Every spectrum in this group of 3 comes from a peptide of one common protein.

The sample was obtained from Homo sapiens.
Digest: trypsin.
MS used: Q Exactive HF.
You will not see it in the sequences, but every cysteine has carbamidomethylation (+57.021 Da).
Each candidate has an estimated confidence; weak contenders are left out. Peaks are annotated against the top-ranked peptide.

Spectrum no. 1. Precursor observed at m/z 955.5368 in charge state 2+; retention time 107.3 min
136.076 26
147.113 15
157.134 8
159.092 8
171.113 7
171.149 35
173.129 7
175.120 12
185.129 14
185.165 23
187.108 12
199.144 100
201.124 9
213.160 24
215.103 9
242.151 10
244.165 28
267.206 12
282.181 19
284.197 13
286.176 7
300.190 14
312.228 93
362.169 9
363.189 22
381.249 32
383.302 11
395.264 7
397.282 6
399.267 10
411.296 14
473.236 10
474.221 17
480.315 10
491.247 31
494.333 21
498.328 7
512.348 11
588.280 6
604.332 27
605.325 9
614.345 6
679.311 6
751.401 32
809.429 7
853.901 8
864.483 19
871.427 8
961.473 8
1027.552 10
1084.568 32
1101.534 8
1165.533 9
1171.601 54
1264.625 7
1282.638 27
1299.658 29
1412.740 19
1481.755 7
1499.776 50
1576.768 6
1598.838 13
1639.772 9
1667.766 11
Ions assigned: 147.113 is y(1) +K; 363.189 is y(3) +TD; 491.247 is y(4) +Q; 604.332 is y(5) +I; 751.401 is y(6) +F; 864.483 is y(7) +L; 1027.552 is y(8) +Y; 1084.568 is y(9) +G; 1171.601 is y(10) +S; 1299.658 is y(11) +Q; 1412.740 is y(12) +L; 1499.776 is y(13) +S; 1598.838 is y(14) +V; 199.144 is b(2) +VV; 312.228 is b(3) +L; 411.296 is b(4) +V; 498.328 is b(5) +S; 473.236 is y(4)-18; 474.221 is y(4)-17; 1282.638 is y(11)-17; 1481.755 is y(13)-18; 480.315 is b(5)-18; 171.149 is a(2); 383.302 is a(4); 173.129 is internal SL-28; 185.165 is internal VL-28; 187.108 is internal VS; 201.124 is internal SL; 213.160 is internal VL; 242.151 is internal LQ; 282.181 is internal LVS-18; 300.190 is internal LVS; 136.076 is Imm-Y
Proposed peptides:
#1 VVLVSLQSGYLFIQTDK: 0.99

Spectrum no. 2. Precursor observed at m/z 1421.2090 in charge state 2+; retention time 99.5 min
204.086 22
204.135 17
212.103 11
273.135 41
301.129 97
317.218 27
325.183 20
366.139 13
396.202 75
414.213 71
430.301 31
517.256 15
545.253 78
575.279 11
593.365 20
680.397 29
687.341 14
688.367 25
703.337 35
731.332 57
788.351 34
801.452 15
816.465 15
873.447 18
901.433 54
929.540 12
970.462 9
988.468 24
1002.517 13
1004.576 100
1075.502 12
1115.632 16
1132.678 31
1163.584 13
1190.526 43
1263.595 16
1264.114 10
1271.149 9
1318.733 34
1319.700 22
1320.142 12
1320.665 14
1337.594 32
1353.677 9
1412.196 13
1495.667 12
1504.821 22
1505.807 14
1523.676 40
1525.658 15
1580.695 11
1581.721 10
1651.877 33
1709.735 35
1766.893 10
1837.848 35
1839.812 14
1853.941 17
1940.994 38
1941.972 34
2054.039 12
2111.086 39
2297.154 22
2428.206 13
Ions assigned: 204.135 is y(2) +GK; 317.218 is y(3) +I; 430.301 is y(4) +I; 593.365 is y(5) +Y; 680.397 is y(6) +S; 1004.576 is y(9) +PNL; 1132.678 is y(10) +K; 1318.733 is y(12) +GE; 1504.821 is y(13) +W; 1651.877 is y(14) +F; 1766.893 is y(15) +D; 1853.941 is y(16) +S; 2054.039 is y(18) +LS; 2111.086 is y(19) +G; 2297.154 is y(20) +W; 2428.206 is y(21) +M; 1271.149 is y(22)^2 +L; 301.129 is b(2) +HY; 414.213 is b(3) +L; 545.253 is b(4) +M; 731.332 is b(5) +W; 788.351 is b(6) +G; 901.433 is b(7) +L; 988.468 is b(8) +S; 1075.502 is b(9) +S; 1190.526 is b(10) +D; 1337.594 is b(11) +F; 1523.676 is b(12) +W; 1580.695 is b(13) +G; 1709.735 is b(14) +E; 1837.848 is b(15) +K; 396.202 is b(3)-18; 970.462 is b(8)-18; 273.135 is a(2); 517.256 is a(4); 703.337 is a(5); 873.447 is a(7); 1412.196 is p-18^2; 212.103 is internal PN; 325.183 is internal PNL; 575.279 is internal PNLSY; 688.367 is internal PNLSYI
Proposed peptides:
#1 HYLMWGLSSDFWGEKPNLSYIIGK: 0.99

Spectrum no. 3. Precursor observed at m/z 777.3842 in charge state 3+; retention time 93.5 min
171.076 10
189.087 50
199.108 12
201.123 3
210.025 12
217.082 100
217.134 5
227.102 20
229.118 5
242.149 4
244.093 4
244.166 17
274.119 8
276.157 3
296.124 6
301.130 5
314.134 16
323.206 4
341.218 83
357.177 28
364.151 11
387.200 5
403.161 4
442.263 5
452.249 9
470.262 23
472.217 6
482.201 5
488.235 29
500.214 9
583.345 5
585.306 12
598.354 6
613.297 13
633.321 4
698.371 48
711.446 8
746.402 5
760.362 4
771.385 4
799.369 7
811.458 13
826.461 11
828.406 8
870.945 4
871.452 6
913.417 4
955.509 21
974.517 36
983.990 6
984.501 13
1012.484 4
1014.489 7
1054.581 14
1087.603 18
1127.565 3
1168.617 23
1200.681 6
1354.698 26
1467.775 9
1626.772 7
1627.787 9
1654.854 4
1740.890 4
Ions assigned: 244.166 is y(2) +PK; 341.218 is y(3) +P; 470.262 is y(4) +E; 598.354 is y(5) +K; 711.446 is y(6) +L; 826.461 is y(7) +D; 955.509 is y(8) +E; 1054.581 is y(9) +V; 1168.617 is y(10) +N; 1354.698 is y(11) +W; 1467.775 is y(12) +L; 1740.890 is y(14) +SW; 870.945 is y(14)^2; 983.990 is y(16)^2 +PE; 217.082 is b(2) +SE; 364.151 is b(3) +F; 323.206 is y(3)-18; 452.249 is y(4)-18; 189.087 is a(2); 771.385 is p-18^3; 199.108 is internal PE-28; 201.123 is internal VE-28; 227.102 is internal PE; 229.118 is internal VE; 274.119 is internal SW; 296.124 is internal PES-18; 301.130 is internal WN; 314.134 is internal PES; 387.200 is internal SWL; 403.161 is internal ESW; 500.214 is internal PESW; 613.297 is internal PESWL; 871.452 is y(14)^2 13C
Proposed peptides:
#1 SEFPESWLWNVEDLKEPPK: 0.99

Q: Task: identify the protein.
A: Complement C3 (C3, P01024).